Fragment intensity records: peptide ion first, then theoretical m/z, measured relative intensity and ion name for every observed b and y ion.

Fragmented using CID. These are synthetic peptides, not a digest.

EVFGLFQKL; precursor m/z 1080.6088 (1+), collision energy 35
852.498 <999> (y7)
821.419 <669> (b7)
535.324 <539> (y4)
693.361 <470> (b6)
705.429 <440> (y6)
949.514 <440> (b8)
546.292 <360> (b5)
648.408 <290> (y5)
951.566 <190> (y8)
388.255 <150> (y3)
376.187 <60> (b3)
433.208 <50> (b4)

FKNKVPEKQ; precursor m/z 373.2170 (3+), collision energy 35
309.192 <999> (b5^2)
501.267 <669> (y4)
251.137 <400> (y4^2)
364.719 <220> (y6^2)
300.671 <190> (y5^2)
421.740 <100> (y7^2)
518.309 <100> (b4)
357.719 <90> (b6^2)
486.287 <90> (b8^2)
422.240 <70> (b7^2)
485.788 <60> (y8^2)
617.377 <60> (b5)
276.171 <40> (b2)
600.335 <40> (y5)
259.658 <30> (b4^2)
404.214 <30> (y3)
147.076 <20> (y1)
275.171 <20> (y2)
390.214 <10> (b3)

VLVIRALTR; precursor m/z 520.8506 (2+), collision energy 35
828.541 <999> (y7)
414.774 <408> (y7^2)
213.160 <367> (b2)
460.288 <143> (y4)
866.582 <143> (b8)
471.316 <122> (y8^2)
175.119 <102> (y1)
581.413 <61> (b5)
765.535 <61> (b7)
312.228 <41> (b3)
365.240 <41> (y6^2)
383.271 <41> (b7^2)
389.251 <20> (y3)
729.473 <20> (y6)
941.625 <20> (y8)

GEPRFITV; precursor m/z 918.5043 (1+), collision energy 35
732.440 <999> (y6)
801.425 <40> (b7)
440.225 <20> (b4)
700.378 <10> (b6)

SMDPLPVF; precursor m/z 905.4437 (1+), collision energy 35
740.365 <999> (b7)
362.207 <549> (y3)
572.344 <430> (y5)
544.244 <350> (b5)
687.371 <170> (y6)
431.159 <30> (b4)
475.292 <30> (y4)
641.296 <30> (b6)
334.107 <20> (b3)

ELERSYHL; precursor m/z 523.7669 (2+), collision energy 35
458.220 <999> (b7^2)
778.373 <220> (b6)
269.161 <90> (y2)
459.246 <80> (y7^2)
804.400 <50> (y6)
915.432 <50> (b7)
675.357 <40> (y5)
338.182 <20> (y5^2)
402.704 <20> (y6^2)
615.310 <20> (b5)
243.134 <10> (b2)
432.224 <10> (y3)

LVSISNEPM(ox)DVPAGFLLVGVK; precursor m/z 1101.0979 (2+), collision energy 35
1000.619 <999> (y10)
1458.802 <649> (y14)
1201.577 <200> (b11)
743.393 <80> (b7)
832.529 <50> (y8)
894.964 <50> (y17^2)
1587.845 <50> (y15)
515.355 <40> (y5)
729.905 <40> (y14^2)
1214.714 <40> (y12)
1788.920 <40> (y17)
628.439 <30> (y6)
1701.888 <30> (y16)
1898.993 <30> (b18)
402.271 <20> (y4)
903.566 <20> (y9)
951.506 <20> (y18^2)
995.022 <20> (y19^2)
1361.750 <20> (y13)
1573.757 <20> (b15)
1686.841 <20> (b16)
775.508 <10> (y7)
1369.667 <10> (b13)